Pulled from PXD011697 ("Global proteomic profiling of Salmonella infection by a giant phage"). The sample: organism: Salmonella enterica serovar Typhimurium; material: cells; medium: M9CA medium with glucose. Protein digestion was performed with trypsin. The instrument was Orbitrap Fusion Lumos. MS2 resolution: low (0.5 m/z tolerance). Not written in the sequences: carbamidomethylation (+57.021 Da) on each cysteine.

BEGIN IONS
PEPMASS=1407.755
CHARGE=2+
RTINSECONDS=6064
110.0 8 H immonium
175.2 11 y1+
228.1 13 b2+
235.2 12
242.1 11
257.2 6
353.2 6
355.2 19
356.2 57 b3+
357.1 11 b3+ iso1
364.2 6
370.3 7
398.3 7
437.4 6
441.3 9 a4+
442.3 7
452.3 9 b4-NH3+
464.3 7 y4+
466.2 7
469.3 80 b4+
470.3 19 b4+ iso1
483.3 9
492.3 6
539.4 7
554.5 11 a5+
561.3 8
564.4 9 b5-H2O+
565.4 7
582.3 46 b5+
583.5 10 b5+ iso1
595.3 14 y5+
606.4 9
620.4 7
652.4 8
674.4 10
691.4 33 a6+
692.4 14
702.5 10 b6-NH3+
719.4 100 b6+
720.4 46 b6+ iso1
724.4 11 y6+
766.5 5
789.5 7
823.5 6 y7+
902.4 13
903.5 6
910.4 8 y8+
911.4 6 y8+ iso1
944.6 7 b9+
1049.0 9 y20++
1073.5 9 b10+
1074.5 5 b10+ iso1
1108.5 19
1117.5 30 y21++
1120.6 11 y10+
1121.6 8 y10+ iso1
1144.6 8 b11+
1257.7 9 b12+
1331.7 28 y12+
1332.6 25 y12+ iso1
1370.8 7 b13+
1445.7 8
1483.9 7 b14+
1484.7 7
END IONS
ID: VQQLIHPGAEALLLPNPISVEMSAMR 99%
Modifications: none
Explained intensity: 74%
Cleavages seen: 18 of 25
Observed mass: 2813.495 Da